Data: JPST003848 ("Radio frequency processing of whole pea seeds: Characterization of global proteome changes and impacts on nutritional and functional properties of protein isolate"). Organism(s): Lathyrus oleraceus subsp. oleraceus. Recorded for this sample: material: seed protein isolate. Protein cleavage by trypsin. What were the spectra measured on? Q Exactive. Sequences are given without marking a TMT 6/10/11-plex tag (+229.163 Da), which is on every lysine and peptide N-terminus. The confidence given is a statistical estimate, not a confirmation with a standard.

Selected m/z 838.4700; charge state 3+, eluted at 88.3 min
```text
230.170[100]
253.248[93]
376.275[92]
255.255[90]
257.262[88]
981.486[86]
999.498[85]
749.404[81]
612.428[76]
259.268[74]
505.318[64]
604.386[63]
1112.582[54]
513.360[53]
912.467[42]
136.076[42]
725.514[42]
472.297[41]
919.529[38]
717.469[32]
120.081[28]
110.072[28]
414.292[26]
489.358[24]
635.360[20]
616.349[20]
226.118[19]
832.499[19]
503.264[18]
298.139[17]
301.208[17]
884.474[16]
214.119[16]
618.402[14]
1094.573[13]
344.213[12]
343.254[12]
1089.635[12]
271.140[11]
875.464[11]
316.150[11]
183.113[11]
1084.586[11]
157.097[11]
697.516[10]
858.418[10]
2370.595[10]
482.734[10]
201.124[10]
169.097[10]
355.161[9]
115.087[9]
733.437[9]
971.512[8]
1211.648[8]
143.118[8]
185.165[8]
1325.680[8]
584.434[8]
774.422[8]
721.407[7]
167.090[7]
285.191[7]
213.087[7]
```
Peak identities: 376.275 [y1], 505.318 [y2], 604.386 [y3], 717.469 [y4], 832.499 [y5], 919.529 [y6], 1089.635 [y8], 343.254 [b1], 472.297 [b2], 635.360 [b3], 749.404 [b4], 912.467 [b5], 999.498 [b6], 1112.582 [b7], 1211.648 [b8], 981.486 [b6-18], 1094.573 [b7-18], 721.407 [a4], 884.474 [a5], 1084.586 [a7], 157.097 [internal VG], 183.113 [internal SI-18], 201.124 [internal SI], 214.119 [internal VGG], 271.140 [internal GGVG], 298.139 [internal ISD-18], 316.150 [internal ISD], 136.076 [Imm-Y], 230.170 [intact tag]
Sequences that fit: {"LEYNYSIVGGVGISDIVEK": "99%"}
Modified residues: only the fixed ones; Chemical formula: C109[13C]8H187N23[15N]2O35; Monoisotopic mass: 2512.3831 Da; Share of listed intensity explained: 54%; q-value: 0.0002; Source protein: Bet v I/Major latex protein domain-containing protein (KIW84_040915, A0A9D4XA50); Position in protein: 79-97; Observed mass: 2512.388 Da; Order not fixed by the main ion series: G9-V11, G12-I13